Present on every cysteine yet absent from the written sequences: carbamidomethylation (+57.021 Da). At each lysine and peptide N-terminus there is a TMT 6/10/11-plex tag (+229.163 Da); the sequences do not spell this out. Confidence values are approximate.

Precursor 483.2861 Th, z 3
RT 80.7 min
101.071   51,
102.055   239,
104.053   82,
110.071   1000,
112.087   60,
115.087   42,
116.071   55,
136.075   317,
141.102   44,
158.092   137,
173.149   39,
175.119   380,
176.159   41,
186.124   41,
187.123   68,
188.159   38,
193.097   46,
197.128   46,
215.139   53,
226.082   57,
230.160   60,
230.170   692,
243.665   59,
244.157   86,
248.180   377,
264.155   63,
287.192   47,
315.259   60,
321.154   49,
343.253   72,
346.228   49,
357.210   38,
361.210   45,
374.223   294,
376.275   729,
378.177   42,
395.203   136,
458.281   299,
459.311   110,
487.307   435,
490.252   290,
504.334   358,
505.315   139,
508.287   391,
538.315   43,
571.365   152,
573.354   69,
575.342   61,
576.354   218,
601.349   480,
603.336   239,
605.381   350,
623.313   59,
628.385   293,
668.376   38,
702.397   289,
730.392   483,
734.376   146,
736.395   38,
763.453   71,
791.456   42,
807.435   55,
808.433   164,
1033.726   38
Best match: GSINELTQK
Confidence: firm
Modifications: only the fixed ones; Formula: C57[13C]8H112N14[15N]2O20; Monoisotopic mass: 1446.8448 Da; Precursor mass error: -5.7 ppm; Intensity explained: 43%; Backbone bonds with an ion: 8 of 8; From protein: Early endosome antigen 1 (Eea1, Q8BL66); Stretches of unproven order: none
Peak identities:
m/z 376.275: y1
m/z 504.334: y2
m/z 605.381: y3
m/z 287.192: b1
m/z 374.223: b2
m/z 487.307: b3
m/z 601.349: b4
m/z 730.392: b5
m/z 244.157: y2-NH3++
m/z 346.228: a2
m/z 459.311: a3
m/z 573.354: a4
m/z 702.397: a5
m/z 101.071: immonium Q
m/z 102.055: immonium E
m/z 230.170: intact tag

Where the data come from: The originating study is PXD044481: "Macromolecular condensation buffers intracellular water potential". The sample is from Mus musculus. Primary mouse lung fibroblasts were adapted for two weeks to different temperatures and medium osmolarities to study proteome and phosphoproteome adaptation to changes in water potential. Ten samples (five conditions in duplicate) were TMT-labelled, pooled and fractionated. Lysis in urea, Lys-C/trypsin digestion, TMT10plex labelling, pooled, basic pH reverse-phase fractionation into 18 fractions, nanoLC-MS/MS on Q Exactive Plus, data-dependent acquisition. Conditions of this sample: material: primary lung fibroblasts; tmt channels: control, hypoosmotic, hyperosmotic, low temperature, high temperature (duplicates) mixed in one run. Proteins were proteolysed with trypsin. Which fragmentation method? HCD.